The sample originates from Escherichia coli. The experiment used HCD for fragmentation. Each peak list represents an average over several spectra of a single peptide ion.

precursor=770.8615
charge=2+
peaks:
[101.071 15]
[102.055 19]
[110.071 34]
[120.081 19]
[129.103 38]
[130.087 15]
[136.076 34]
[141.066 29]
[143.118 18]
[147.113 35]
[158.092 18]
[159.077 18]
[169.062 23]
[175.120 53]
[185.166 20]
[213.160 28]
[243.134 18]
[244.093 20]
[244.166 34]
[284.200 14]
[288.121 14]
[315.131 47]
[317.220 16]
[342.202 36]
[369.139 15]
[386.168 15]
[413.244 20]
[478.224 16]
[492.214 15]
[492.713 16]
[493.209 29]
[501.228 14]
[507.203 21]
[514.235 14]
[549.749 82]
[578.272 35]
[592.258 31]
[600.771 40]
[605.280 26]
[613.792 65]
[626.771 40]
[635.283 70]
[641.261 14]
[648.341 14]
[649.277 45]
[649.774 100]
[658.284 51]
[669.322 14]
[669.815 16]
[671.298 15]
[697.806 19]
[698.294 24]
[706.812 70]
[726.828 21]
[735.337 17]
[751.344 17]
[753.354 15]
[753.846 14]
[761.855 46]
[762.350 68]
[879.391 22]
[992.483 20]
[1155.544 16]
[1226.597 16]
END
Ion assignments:
- 751.344: y7
- 879.391: y8 +Q
- 992.483: y9 +L
- 1155.544: y10 +Y
- 578.272: y10²⁺
- 1226.597: y11 +A
- 613.792: y11²⁺
- 735.337: y13²⁺ +NE
- 315.131: b3 +ANE
- 386.168: b4 +A
- 605.280: y11-NH3²⁺
- 669.322: y12-H2O²⁺
- 669.815: y12-NH3²⁺
- 726.828: y13-NH3²⁺
- 169.062: b2-NH3
- 369.139: b4-NH3
- 158.092: a2
- 761.855: parent-H2O²⁺
- 762.350: parent-NH3²⁺
- 101.071: imm(Q)
- 102.055: imm(E)
- 136.076: imm(Y)
Candidate sequences: {"ANEAYLQGQLGNPK with a potassium ion in place of a proton (+37.956 Da) (unlocalised)": "90%"}
Protein: Fructose-bisphosphate aldolase class 2 (fbaA, P0AB71); Residues: 306-319